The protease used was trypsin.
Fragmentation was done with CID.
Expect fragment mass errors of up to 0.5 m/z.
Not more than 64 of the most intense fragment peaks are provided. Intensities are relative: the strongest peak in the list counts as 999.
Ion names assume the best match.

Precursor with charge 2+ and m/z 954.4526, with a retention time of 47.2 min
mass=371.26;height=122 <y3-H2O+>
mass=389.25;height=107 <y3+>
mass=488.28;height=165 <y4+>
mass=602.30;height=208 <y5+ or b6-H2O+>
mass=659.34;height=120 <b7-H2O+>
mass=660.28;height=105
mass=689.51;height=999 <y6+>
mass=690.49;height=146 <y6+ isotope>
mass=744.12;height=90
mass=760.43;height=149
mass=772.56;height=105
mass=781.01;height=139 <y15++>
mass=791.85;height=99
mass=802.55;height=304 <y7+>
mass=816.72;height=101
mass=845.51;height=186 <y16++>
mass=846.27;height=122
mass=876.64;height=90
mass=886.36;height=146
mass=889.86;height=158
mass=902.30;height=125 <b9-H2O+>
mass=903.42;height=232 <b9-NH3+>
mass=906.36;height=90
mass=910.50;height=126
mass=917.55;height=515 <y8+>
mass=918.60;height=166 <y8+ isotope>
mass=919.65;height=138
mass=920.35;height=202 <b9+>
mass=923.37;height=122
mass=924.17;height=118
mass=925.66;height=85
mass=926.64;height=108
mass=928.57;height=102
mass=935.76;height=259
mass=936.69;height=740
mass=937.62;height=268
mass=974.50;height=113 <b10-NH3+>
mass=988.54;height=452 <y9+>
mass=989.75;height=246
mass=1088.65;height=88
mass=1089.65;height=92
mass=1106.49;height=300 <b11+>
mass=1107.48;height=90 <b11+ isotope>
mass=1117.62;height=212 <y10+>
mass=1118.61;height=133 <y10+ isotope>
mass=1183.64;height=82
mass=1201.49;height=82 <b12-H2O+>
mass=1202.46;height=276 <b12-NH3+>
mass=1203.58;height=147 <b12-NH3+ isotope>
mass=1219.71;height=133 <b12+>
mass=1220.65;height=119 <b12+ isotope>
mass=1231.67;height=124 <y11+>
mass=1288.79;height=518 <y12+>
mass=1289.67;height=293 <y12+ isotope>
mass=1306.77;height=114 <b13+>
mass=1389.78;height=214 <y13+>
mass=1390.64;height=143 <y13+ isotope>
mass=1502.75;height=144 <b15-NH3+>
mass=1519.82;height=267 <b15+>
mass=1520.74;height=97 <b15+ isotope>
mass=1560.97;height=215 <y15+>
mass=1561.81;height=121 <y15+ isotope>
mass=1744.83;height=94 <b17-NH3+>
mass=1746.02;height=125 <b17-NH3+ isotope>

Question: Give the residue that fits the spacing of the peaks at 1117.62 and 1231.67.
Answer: The separation is 114.05, consistent with asparagine (N) at residue mass 114.04.

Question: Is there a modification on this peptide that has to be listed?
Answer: Nope.

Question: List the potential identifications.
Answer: {"AFEGNTGNEADISNVEIK": "99%"}